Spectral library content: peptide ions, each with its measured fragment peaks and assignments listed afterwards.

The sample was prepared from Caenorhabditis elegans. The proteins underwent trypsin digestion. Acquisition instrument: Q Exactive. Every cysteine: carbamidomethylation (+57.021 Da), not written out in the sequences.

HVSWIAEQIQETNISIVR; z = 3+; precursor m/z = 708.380
159.091:22 W immonium;175.119:23 y1;
201.087:20 AE internal;210.025:51;
214.154:25 QI-CO internal;237.134:30 b2;
240.098:14 EQ-H2O internal;242.149:35 QI internal;
258.107:15 EQ internal;274.186:16 y2;
286.141:5;316.168:20;
324.165:7 b3;329.145:6 AEQ internal;
347.687:17 b6++;387.274:7 y3;
389.218:9;402.244:7;
412.211:7 b7++;415.234:15;
424.314:4;429.249:4;
436.266:5;474.303:42 y4;
492.234:5 b4-H2O;510.242:7 b4;
514.789:16;519.254:14;
521.287:21 y9-H2O++;529.241:14;
587.385:13 y5;595.334:5 a5;
623.330:47 b5;694.366:45 b6;
699.889:22;701.426:33 y6;
717.387:20;758.450:5;
802.479:48 y7;823.404:21 b7;
830.477:5;871.523:100;
931.521:81 y8;951.461:55 b8;
1018.579:7;1028.571:63;
1041.569:8 y9-H2O;1042.557:23 y9-NH3;
1059.578:87 y9;1064.549:7 b9;
1172.653:22 y10;1175.637:28
How sure: very strong

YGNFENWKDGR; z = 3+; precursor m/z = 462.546
110.071:5;120.081:19 F immonium;
129.103:15;136.076:43 Y immonium;
147.113:7;159.092:4 W immonium;
167.056:10;175.119:4 y1;
185.165:9;213.160:2;
225.043:3;232.140:9 y2;
249.124:1;274.119:1;
299.065:1;302.112:1;
341.017:7;347.167:4 y3;
355.069:1;359.028:100;
395.200:1;429.089:43;
445.120:6;464.237:1;
475.267:3 y4;522.252:1;
524.251:1;583.272:1 y9++;
588.293:10;611.780:4 y10++;
644.830:4;652.337:1;
661.346:1 y5;695.374:1;
696.374:2;775.384:4 y6;
904.418:2;1004.102:1
How sure: very strong